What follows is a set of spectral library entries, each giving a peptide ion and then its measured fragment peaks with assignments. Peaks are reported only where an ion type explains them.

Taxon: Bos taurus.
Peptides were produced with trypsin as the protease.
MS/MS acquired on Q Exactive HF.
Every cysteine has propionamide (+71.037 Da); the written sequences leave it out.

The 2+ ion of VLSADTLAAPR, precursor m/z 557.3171
(86.097 | 999) imm. L/I
(173.128 | 123) LS-CO internal
(175.119 | 183) y1
(185.165 | 343) a2
(201.123 | 108) LS internal
(213.159 | 136) b2
(215.139 | 84) TL internal
(414.247 | 68) y4
(743.411 | 71) y7
(814.453 | 76) y8
(901.479 | 352) y9
Certainty: very strong, 99%